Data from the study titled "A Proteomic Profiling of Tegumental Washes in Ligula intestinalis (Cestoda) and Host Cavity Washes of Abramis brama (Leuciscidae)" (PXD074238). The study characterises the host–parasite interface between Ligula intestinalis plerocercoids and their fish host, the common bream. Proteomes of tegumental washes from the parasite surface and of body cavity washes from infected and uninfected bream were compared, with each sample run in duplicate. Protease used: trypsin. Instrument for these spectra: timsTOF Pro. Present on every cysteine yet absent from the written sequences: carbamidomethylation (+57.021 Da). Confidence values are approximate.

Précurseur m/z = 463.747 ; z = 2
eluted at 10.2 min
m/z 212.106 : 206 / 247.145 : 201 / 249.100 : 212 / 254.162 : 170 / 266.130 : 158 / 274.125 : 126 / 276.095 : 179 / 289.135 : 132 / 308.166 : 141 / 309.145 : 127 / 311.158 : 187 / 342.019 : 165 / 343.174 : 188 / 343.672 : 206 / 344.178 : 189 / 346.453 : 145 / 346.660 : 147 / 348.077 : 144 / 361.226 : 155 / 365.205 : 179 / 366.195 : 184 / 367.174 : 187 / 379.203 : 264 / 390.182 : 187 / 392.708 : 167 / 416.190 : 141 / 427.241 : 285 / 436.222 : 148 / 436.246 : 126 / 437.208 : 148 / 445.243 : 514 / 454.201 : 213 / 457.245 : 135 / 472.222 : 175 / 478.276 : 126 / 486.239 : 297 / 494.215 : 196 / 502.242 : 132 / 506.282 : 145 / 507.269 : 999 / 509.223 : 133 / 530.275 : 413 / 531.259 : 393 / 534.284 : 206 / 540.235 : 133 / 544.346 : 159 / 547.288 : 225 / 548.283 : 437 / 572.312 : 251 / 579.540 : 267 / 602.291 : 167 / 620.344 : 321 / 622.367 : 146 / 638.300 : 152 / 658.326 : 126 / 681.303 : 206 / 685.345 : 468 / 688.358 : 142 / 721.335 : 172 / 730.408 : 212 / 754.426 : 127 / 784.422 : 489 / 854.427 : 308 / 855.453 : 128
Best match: AAVHQLCK (99%)
PTMs: only the fixed ones | Chemical formula: C39H67N13O11S | Monoisotopic mass: 925.4804 Da | Neutral mass: 925.479 Da
Ions assigned: [(548.28, "y(4)"), (685.35, "y(5)"), (343.17, "y(5)++"), (784.42, "y(6)"), (392.71, "y(6)++"), (855.45, "y(7)"), (379.20, "b(4)"), (507.27, "b(5)"), (620.34, "b(6)"), (530.28, "y(4)-H2O"), (531.26, "y(4)-NH3"), (266.13, "y(4)-NH3++"), (478.28, "int(VHQL)")]